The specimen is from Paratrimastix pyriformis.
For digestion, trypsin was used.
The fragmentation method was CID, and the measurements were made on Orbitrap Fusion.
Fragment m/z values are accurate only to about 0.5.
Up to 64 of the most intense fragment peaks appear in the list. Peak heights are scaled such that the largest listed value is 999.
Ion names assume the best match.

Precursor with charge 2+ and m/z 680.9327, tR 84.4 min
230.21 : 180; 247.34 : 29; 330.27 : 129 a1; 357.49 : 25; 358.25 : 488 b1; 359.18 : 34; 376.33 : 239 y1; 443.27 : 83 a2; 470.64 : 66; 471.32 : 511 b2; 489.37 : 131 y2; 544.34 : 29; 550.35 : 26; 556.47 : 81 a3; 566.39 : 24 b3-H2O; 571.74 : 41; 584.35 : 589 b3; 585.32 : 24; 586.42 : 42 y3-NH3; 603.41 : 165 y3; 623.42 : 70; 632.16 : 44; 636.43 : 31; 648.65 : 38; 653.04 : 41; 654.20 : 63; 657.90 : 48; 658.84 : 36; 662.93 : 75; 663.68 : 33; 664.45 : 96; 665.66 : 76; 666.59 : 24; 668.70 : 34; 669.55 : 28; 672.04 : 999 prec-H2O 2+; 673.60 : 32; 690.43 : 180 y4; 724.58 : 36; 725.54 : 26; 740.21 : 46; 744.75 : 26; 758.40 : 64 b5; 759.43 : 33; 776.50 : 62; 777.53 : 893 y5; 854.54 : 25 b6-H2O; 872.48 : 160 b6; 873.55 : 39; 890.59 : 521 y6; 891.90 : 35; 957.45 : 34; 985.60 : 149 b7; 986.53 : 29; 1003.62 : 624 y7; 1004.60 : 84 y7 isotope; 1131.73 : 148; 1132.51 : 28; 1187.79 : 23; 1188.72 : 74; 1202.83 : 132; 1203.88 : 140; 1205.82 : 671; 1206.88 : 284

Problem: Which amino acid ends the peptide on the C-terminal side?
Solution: It is lysine (K).

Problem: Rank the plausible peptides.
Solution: [TMT6plex]-QLISSNLK[TMT6plex]
Reliability: very strong

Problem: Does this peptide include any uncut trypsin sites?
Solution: None were missed.

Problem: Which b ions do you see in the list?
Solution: b1, b2, b3, b5, b6 and b7.